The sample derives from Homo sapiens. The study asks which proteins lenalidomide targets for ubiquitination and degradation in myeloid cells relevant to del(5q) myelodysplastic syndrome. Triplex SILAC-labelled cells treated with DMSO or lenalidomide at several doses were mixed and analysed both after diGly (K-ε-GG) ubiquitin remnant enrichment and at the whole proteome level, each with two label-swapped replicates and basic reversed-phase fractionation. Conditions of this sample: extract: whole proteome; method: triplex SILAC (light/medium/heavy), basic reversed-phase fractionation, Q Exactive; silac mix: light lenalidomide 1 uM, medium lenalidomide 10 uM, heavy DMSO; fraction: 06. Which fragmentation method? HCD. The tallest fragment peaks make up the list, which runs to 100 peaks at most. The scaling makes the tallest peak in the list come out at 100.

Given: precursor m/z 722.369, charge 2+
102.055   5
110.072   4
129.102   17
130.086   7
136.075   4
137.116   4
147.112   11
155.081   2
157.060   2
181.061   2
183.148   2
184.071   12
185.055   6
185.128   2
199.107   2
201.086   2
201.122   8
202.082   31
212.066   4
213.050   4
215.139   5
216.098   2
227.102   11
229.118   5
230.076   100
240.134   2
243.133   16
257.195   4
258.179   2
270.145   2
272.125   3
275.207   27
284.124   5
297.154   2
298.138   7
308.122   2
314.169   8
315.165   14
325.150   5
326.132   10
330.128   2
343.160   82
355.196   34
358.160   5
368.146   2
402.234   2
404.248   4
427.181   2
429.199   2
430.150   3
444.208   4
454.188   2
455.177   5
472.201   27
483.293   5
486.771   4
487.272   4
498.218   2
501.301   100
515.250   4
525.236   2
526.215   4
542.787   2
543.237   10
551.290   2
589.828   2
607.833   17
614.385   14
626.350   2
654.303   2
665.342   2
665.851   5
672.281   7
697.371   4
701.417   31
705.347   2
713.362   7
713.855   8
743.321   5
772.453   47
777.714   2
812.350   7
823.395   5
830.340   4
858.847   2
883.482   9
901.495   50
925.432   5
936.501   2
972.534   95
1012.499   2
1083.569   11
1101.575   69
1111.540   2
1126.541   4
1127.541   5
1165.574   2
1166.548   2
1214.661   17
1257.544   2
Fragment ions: 147.11 -> y1 | 275.21 -> y2 | 404.25 -> y3 | 501.30 -> y4 | 614.39 -> y5 | 701.42 -> y6 | 772.45 -> y7 | 901.50 -> y8 | 972.53 -> y9 | 486.77 -> y9++ | 1101.58 -> y10 | 551.29 -> y10++ | 1214.66 -> y11 | 607.83 -> y11++ | 665.34 -> y12++ | 230.08 -> b2 | 343.16 -> b3 | 472.20 -> b4 | 543.24 -> b5 | 672.28 -> b6 | 743.32 -> b7 | 129.10 -> y1-H2O | 130.09 -> y1-NH3 | 257.20 -> y2-H2O | 258.18 -> y2-NH3 | 483.29 -> y4-H2O | 883.48 -> y8-H2O | 1083.57 -> y10-H2O | 212.07 -> b2-H2O | 213.05 -> b2-NH3 | 325.15 -> b3-H2O | 326.13 -> b3-NH3 | 454.19 -> b4-H2O | 455.18 -> b4-NH3 | 526.22 -> b5-NH3 | 202.08 -> a2 | 315.17 -> a3 | 444.21 -> a4 | 713.36 -> prec-H2O++ | 713.86 -> prec-NH3++ | 199.11 -> int PE-CO | 201.09 -> int EA | 201.12 -> int SL | 215.14 -> int LE-CO | 227.10 -> int PE | 229.12 -> int DL | 243.13 -> int LE | 272.13 -> int AEA | 314.17 -> int LEA | 330.13 -> int EAE | 355.20 -> int PEK | 358.16 -> int DLE | 429.20 -> int DLEA | 102.06 -> imm E | 487.27 -> y9++ M+1
Best hit: NDLEAEASLPEKK
P(correct): 99%
Formula: C61H102N16O24
Calculated mass: 1442.7253 Da
Cleavages seen: 12 of 12
Source protein: Nucleolar protein 16 (NOP16, Q9Y3C1)
Species: Homo sapiens
Order taken from the database: none